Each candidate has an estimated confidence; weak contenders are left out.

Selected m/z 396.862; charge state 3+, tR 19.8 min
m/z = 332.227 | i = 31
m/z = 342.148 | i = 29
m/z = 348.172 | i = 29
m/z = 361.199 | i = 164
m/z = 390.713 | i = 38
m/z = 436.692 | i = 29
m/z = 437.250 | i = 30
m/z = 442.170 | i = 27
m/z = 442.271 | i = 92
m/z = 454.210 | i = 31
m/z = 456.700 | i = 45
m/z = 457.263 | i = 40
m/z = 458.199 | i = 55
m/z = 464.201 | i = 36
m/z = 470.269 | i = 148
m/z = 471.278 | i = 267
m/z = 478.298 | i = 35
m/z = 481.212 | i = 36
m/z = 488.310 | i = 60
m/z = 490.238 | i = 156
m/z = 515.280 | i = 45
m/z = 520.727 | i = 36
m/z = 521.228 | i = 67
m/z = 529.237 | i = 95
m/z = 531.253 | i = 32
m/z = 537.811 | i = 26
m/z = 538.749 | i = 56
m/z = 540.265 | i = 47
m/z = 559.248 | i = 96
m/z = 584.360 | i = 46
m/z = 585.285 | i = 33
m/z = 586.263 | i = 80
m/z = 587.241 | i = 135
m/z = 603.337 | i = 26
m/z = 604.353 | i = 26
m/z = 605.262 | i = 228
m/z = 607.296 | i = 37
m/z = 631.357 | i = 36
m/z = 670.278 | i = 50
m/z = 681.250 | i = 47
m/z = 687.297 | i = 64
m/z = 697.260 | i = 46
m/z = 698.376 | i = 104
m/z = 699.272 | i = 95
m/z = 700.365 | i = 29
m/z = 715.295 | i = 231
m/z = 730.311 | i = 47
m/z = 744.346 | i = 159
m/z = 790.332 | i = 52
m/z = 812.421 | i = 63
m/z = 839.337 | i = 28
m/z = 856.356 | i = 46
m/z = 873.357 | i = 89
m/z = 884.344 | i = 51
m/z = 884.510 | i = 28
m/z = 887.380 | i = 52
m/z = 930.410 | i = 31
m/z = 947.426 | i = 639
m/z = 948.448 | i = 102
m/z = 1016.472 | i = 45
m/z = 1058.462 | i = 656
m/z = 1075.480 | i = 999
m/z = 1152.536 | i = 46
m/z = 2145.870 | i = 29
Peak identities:
y2 361.199
y3 490.238
y4 605.262
y7 947.426
y8 1075.480
y5-NH3 744.346
y7-NH3 930.410
y8-NH3 1058.462
y8-H2O 2+ 529.237
GERD internal 458.199
Interpretation: LQGERDEWR, 99%
Mods: none; Formula: C50H77N17O17; Calculated mass: 1187.5683 Da; Cleavages seen: 5 of 8; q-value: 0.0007; Protein match: Envoplakin (EVPL, Q92817); Location: 1294-1302; Protein's organism: Homo sapiens; Precursor neutral mass: 1187.564 Da; Order taken from the database: G3-R5, W8-R9

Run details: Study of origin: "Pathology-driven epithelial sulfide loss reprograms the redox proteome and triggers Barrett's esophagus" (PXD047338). The analysed material came from Homo sapiens. The sample: material: esophageal biopsy. Cleaved with trypsin. Recorded on timsTOF Pro 2.